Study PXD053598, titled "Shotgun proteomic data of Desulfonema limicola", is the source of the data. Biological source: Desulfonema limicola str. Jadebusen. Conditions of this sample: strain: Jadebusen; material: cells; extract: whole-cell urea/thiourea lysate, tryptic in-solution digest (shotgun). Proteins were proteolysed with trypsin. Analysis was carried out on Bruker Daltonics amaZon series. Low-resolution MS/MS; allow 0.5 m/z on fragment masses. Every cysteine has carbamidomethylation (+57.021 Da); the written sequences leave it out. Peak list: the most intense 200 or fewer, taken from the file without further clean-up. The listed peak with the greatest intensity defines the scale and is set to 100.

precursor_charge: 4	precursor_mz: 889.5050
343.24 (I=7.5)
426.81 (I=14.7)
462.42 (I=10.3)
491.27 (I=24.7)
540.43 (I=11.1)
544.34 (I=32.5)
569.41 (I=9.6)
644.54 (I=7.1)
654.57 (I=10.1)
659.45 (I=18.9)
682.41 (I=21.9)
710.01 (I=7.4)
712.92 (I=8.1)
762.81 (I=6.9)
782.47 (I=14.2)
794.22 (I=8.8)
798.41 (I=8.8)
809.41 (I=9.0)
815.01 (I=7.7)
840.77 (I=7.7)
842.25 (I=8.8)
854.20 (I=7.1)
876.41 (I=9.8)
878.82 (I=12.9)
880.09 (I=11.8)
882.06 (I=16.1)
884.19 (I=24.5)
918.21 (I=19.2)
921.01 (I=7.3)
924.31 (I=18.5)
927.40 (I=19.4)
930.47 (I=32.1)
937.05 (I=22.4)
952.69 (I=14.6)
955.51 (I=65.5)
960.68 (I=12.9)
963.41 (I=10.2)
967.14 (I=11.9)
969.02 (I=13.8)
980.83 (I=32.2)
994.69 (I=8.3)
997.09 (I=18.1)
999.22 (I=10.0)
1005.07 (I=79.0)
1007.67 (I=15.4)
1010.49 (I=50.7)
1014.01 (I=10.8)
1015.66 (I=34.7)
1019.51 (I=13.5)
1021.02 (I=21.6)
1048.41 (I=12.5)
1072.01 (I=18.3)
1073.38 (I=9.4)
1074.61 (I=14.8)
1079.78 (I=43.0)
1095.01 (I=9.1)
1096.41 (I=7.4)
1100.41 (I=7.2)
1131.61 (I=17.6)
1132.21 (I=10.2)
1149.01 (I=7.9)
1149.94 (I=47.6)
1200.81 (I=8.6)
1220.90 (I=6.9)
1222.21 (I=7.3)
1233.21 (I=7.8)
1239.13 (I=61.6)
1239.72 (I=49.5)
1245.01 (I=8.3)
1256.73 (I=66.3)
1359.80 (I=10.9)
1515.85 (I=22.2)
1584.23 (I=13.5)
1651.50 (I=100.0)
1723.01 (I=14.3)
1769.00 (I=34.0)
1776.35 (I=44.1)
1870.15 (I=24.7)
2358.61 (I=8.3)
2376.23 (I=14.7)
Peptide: RADILIVAAGVPELVKPEWIKPGACVIDVGVNR, high, 99%
Mass error: +2.9 ppm
Bond coverage: 15 of 32
Source protein: Bifunctional protein FolD (folD, A0A975GHJ6)
Residues: 208-240
Organism: Desulfonema limicola
Precursor neutral mass: 3553.991 Da
Order taken from the database: R1-D3, V7-A8, P12-L14, P17-E18, W19-K21, P22-I27, V29-G30, V31-R33
Peak annotations:
1256.73  y12
955.51  y17(2+)
1239.13  y22(2+)
1239.72  y12-NH3
1149.94  b21(2+)
1079.78  b11
544.34  y5
980.83  b10
491.27  b10(2+)
937.05  b18(2+)
682.41  b6
659.45  y6
1072.01  y30(3+)
426.81  b8(2+)
952.69  a10 or y27-H2O(3+)
1019.51  y18(2+)
1584.23  b30(2+)
540.43  b11(2+)
462.42  b9(2+)
654.57  a6
569.41  b5
343.24  b3
710.01  b14(2+)
644.54  b13-H2O(2+)